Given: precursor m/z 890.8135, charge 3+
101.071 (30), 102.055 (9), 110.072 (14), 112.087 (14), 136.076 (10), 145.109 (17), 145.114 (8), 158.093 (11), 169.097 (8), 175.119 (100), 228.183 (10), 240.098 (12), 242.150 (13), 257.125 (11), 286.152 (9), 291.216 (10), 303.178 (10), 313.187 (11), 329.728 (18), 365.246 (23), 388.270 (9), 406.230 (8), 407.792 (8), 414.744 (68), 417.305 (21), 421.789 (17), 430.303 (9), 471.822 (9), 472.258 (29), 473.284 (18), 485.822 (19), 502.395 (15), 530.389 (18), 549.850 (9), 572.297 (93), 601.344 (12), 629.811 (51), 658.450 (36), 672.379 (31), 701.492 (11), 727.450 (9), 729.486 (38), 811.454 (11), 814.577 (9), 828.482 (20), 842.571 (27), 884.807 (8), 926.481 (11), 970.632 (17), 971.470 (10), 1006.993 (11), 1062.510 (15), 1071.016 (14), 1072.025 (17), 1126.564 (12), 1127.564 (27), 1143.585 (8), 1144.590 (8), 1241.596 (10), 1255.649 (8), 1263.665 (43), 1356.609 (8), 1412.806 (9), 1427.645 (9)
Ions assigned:
y1 +R 175.119
y2 +Q 303.178
y4 +GL 473.284
y5 +Q 601.344
y6 +A 672.379
y7 +R 828.482
y7^2 414.744
y8^2 +D 472.258
y10 +AE 1143.585
y10^2 572.297
y11^2 +D 629.811
y17^2 971.470
y18^2 +A 1006.993
y19^2 +Q 1071.016
y20^2 +I 1127.564
b1 +[+144.1021]-K[+144.1021] 417.305
b2 +I 530.389
b3 +Q 658.450
b3^2 329.728
b4 +A 729.486
b4^2 365.246
b5 +L 842.571
b5^2 421.789
b6 +Q 970.632
b6^2 485.822
b7^2 +Q 549.850
b10 +QAD 1412.806
y1-NH3 158.093
y2-NH3 286.152
y7-NH3 811.454
y7-NH3^2 406.230
y8-NH3 926.481
y10-NH3 1126.564
y11-NH3 1241.596
y12-NH3 1356.609
y13-NH3 1427.645
y19-NH3^2 1062.510
a2 502.395
a4 701.492
a5 814.577
precursor-H2O^3 884.807
IQ internal 242.150
QQ internal 257.125
IQA internal 313.187
Imm-Q 101.071
Imm-E 102.055
Imm-R-NH3 112.087
tag ion 145.109
y10 M+1 1144.590
Peptide: [+144.1021]-K[+144.1021]IQALQQQADDAEDRAQGLQR
Certainty: confident
Precursor error: +3.7 ppm
Intensity explained: 85%
Cleavages seen: 16 of 20
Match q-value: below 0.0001
Protein: Tropomyosin alpha-4 chain (Tpm4, Q6IRU2)
Species: Mus musculus
Neutral mass: 2669.419 Da
Residues the ladder does not order: Q8-D10, A12-E13, G18-L19

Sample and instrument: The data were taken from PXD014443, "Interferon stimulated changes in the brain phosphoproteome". Taxon: Mus musculus. Recorded for this sample: material: primary astrocytes; extract: singly phosphorylated peptides; fraction: 2. Proteins were proteolysed with trypsin. The measurements were made on Q Exactive.